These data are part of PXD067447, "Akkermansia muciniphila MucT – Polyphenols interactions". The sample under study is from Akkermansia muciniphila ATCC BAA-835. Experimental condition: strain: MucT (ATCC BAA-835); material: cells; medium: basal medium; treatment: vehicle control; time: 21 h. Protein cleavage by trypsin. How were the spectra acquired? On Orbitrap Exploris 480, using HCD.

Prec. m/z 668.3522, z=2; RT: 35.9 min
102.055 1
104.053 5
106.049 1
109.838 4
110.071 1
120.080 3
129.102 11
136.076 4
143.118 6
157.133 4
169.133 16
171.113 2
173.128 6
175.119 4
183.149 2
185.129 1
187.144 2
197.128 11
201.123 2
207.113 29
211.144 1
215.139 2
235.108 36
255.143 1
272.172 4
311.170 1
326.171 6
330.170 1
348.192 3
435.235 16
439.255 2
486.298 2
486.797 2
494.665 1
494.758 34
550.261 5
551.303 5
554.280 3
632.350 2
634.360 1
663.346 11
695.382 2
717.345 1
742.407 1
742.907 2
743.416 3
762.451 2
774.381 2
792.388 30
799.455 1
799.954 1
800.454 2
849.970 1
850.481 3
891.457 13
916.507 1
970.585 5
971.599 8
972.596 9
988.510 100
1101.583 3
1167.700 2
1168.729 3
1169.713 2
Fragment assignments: 175.119: y1 +R | 272.172: y2 +P | 435.235: y3 +Y | 550.261: y4 +D | 663.346: y5 +L | 792.388: y6 +E | 891.457: y7 +V | 988.510: y8 +P | 494.758: y8++ | 551.303: y9++ +I | 235.108: b2 +SF | 348.192: b3 +I | 255.143: y2-NH3 | 774.381: y6-H2O | 207.113: a2 | 169.133: internal PV-CO | 183.149: internal IP-CO | 197.128: internal PV | 211.144: internal IP | 326.171: internal PVE | 439.255: internal IPVE | 554.280: internal PVELD | 717.345: internal PVELDY | 102.055: immonium E | 120.080: immonium F | 136.076: immonium Y
Plausible peptides:
1. SFIPVELDYPR [99%]
Precursor error: +2.1 ppm
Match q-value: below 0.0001
From protein: Thioredoxin domain-containing protein (Amuc_1484, B2UL33)
Residues whose order the peaks leave open: S1-F2